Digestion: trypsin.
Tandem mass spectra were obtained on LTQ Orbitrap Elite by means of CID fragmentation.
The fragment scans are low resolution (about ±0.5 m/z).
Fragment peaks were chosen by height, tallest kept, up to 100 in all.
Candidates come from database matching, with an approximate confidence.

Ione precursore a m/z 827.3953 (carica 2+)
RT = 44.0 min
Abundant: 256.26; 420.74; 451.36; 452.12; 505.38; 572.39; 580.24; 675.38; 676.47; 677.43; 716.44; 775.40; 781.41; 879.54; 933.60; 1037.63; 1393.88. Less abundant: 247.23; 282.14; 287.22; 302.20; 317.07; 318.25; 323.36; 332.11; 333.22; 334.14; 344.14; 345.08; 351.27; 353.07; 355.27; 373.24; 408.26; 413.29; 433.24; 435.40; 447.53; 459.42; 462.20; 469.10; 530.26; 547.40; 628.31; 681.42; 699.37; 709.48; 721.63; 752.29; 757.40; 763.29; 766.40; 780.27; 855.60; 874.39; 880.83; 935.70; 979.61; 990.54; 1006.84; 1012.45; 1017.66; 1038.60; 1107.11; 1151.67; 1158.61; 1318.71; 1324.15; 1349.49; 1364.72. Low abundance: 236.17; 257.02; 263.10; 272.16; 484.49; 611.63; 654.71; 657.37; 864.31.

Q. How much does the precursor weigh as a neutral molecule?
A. Evaluating 2 × (m/z − 1.00728) gives 1652.776 Da.

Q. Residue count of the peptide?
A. 14 residues.

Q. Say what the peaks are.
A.
ion	m/z
y4	547.40
y5 +E	676.47
y6 +V	775.40
y7 +V	874.39
y8 +Y	1037.63
y10++ +AL	611.63
b4	433.24
b8	879.54
b12	1364.72
y2-H2O	272.16
y8 13C	1038.60

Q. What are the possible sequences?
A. AVDM(ox)ALYVVEQEDR
Assignment confidence: high